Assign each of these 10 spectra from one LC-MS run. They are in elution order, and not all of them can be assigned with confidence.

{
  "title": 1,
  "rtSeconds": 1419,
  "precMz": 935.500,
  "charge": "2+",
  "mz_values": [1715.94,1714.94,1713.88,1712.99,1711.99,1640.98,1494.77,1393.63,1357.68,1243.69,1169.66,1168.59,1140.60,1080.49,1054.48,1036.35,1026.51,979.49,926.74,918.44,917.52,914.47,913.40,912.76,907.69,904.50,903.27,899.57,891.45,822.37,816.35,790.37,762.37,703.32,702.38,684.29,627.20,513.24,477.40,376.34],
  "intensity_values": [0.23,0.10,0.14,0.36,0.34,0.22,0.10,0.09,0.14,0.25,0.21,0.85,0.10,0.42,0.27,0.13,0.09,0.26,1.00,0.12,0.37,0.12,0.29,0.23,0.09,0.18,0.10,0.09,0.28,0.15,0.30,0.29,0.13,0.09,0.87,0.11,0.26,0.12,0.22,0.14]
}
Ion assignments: precursor-H2O++ 926.74; y4 702.38; b7 1168.59; y7 1080.49; y5 816.35; b4 790.37; b5 891.45; b6 1054.48; b3 627.20; y6 979.49; y8 1243.69; y2 477.40; b7 isotope 1169.66; y1 376.34; y9 1357.68; a4 762.37; b6-H2O 1036.35; b2 513.24; y4-H2O 684.29; b10 1494.77; a7 1140.60; b9 1393.63; y4 isotope 703.32; a6 1026.51
Assignment: (+229.16)-PWNYTYNPQTK(+229.16) [99%]

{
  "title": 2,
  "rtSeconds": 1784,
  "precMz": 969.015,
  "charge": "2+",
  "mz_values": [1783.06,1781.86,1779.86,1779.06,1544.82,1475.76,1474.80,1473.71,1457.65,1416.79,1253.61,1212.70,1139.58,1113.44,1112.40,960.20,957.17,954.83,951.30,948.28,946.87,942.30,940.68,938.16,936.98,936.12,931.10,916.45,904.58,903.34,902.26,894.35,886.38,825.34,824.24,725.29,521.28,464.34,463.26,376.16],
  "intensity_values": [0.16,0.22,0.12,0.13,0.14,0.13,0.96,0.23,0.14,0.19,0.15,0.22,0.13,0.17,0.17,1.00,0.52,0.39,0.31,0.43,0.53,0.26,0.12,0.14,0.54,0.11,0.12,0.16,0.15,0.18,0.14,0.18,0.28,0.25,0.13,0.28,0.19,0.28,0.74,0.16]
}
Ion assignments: precursor-H2O++ 960.20; b10 1474.80; y2 463.26; y4 725.29; y2 isotope 464.34; b8 1212.70; b2 521.28; y10 1416.79; b7 1113.44; y1 376.16; y9 1253.61; b10-NH3 1457.65; y11 1544.82; b10 isotope 1475.76; y5 824.24; y8 1139.58
Assignment: (+229.16)-YQYNTN(+0.98)VVFDSK(+229.16) [40%]; else (+229.16)-YQYN(+0.98)TNVVFDSK(+229.16) [5%]

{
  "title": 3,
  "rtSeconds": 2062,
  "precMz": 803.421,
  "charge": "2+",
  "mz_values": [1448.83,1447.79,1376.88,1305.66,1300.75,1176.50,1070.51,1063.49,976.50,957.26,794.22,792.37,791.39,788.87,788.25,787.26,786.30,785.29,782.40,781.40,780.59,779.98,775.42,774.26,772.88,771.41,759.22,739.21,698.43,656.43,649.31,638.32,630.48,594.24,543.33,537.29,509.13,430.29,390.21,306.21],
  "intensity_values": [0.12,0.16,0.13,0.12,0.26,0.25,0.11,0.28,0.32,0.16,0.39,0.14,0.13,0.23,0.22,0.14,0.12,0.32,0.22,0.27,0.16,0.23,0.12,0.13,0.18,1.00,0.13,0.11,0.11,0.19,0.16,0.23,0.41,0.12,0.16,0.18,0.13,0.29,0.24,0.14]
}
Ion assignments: b4 630.48; precursor-H2O++ 794.22; y8 976.50; b2 430.29; y9 1063.49; b10 1300.75; y10 1176.50; b3 543.33; y5 649.31; y2 306.21; y11 1305.66; b8 1070.51
Assignment: (+229.16)-AELSPTELTEMR [99%]

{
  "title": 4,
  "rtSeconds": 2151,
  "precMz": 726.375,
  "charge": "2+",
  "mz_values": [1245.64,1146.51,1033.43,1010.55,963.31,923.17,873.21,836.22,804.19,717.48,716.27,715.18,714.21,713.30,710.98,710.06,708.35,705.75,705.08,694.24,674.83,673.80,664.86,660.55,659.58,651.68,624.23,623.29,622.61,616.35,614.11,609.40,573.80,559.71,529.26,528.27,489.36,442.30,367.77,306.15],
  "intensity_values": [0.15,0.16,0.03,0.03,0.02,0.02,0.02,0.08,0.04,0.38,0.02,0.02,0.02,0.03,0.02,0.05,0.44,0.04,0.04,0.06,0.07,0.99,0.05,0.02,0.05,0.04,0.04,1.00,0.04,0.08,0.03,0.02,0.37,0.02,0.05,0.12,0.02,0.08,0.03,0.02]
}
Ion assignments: precursor-H2O++ 717.48; b8 1146.51; b9 1245.64; b2 442.30; y7 836.22; b4 616.35; b3 529.26; b7 1033.43; b5 713.30; y3 306.15
Assignment: (+229.16)-LVSSPC(+57.02)C(+57.02)IVTS [99%]

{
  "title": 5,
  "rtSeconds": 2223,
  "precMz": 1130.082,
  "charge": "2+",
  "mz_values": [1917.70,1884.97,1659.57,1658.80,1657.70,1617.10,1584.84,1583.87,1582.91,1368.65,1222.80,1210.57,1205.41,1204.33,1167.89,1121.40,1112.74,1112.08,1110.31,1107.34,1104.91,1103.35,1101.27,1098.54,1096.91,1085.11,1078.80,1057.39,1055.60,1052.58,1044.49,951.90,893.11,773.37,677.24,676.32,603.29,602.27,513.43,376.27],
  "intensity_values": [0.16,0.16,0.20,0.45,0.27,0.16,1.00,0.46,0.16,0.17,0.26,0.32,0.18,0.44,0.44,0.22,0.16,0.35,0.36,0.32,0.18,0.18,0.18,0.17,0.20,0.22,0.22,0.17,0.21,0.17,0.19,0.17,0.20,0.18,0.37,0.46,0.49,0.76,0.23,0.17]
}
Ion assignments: b4 602.27; y3 676.32; y2 513.43; precursor-NH3++ 1121.40; y6 1055.60; y4-H2O 773.37; y1 376.27; b13 1582.91
Assignment: (+229.16)-LGSDVAC(+57.02)SLAYTDYHK(+229.16) via the M+1 peak [85%]

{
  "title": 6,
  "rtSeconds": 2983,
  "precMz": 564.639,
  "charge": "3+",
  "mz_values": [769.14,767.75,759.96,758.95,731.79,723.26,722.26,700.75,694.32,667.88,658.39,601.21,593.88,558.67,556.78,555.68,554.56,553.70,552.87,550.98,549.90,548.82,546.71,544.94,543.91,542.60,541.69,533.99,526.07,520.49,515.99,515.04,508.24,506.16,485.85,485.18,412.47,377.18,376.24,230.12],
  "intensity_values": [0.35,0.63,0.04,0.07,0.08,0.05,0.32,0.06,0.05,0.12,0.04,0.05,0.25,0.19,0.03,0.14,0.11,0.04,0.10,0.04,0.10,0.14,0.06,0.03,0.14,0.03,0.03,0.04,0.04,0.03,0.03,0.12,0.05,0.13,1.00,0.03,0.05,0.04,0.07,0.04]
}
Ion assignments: none made
Assignment: none found

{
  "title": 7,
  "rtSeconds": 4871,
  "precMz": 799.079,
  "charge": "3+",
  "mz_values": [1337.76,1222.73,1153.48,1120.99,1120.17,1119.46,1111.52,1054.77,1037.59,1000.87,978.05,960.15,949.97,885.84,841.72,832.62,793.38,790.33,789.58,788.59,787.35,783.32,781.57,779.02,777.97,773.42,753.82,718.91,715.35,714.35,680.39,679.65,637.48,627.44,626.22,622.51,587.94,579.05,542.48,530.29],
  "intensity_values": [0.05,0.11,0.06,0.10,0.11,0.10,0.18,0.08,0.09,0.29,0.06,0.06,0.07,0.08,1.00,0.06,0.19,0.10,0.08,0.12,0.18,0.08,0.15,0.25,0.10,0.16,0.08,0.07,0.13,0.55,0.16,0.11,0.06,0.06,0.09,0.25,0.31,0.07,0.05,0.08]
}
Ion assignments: y15++ 841.72; b5 714.35; b9++ 587.94; precursor-H2O+++ 793.38; b19++ 1111.52; y7 773.42; b5 isotope 715.35; y6 626.22; b14++ 885.84; b18++ 1054.77; b8++ 530.29; b11++ 718.91; y15-H2O++ 832.62; b10++ 637.48; b3 542.48
Assignment: (+229.16)-NVVGDHADDVYSVFGAPILR and a sodium ion in place of a proton (+21.982 Da), position not fixed by the fragments [90%]

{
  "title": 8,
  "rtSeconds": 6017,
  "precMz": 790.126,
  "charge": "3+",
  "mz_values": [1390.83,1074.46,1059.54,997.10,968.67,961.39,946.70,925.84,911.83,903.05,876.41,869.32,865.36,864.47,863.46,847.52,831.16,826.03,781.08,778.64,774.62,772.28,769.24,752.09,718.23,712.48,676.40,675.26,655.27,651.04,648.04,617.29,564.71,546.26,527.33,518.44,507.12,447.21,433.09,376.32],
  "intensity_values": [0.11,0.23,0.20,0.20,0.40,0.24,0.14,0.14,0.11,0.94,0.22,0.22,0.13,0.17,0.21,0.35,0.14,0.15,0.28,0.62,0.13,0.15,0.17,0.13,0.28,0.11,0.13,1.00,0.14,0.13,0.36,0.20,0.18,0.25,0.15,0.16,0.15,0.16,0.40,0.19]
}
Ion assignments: none made
Assignment: none found

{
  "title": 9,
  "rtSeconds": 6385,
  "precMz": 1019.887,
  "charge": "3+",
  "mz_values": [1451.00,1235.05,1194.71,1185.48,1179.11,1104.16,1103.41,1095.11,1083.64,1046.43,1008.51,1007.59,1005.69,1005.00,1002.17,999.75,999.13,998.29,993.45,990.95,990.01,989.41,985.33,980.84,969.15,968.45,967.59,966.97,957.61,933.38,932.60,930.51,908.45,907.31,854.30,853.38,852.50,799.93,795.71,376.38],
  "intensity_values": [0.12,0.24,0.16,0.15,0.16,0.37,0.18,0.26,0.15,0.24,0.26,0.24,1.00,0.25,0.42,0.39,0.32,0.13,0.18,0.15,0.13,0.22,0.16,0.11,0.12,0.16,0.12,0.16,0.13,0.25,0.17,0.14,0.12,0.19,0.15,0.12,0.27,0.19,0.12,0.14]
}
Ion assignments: y5 852.50; b14++ 989.41; y15++ 993.45; b16++ 1103.41; b13++ 932.60; y18-H2O++ 1179.11; y1 376.38; y5 isotope 853.38; y6 967.59
Assignment: (+229.16)-WEHLIYQFGGHHELIDYVITK(+229.16) via the M+1 peak [90%]

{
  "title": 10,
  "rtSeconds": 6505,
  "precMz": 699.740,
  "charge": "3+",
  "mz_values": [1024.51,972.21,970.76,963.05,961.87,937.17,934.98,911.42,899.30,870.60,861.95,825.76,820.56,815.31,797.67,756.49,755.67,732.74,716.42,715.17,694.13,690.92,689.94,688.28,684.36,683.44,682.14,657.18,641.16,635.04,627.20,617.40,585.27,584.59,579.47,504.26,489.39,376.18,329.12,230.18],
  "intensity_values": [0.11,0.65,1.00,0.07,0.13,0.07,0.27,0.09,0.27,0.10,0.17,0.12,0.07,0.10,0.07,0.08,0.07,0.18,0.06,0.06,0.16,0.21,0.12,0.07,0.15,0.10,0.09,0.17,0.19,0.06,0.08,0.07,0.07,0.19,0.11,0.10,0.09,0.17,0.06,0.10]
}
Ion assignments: y14++ 899.30; b10++ 641.16; b9++ 584.59; b14++ 861.95; y1 376.18; precursor-H2O+++ 694.13; y13++ 825.76; y8++ 579.47; y2 504.26; b11-H2O++ 688.28; y3 617.40
Assignment: (+229.16)-AFGENAVVQLISLQK(+229.16) plus a sodium ion in place of a proton (+21.982 Da), site not determined [40%]

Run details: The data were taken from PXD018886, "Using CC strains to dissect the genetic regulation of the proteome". The sample was obtained from Mus musculus. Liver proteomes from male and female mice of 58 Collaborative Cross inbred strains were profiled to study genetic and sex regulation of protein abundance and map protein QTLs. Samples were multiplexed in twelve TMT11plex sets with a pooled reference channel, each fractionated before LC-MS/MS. Liver lysed in urea/EPPS, reduced, alkylated, Lys-C/trypsin digested, TMT11plex labelled with pooled reference channel, basic pH reversed-phase fractionation (12 of 24 fractions), nanoLC on Accucore C18, Orbitrap Fusion Lumos SPS-MS3. Recorded for this sample: material: liver; strain: Collaborative Cross inbred strains (mixed); mixed: 10 Collaborative Cross mice of both sexes plus pooled reference channel. Proteins were subjected to digestion with trypsin. Peptides were fragmented with CID and the spectra were recorded on Orbitrap Fusion Lumos. The fragment scans are low resolution (about ±0.5 m/z).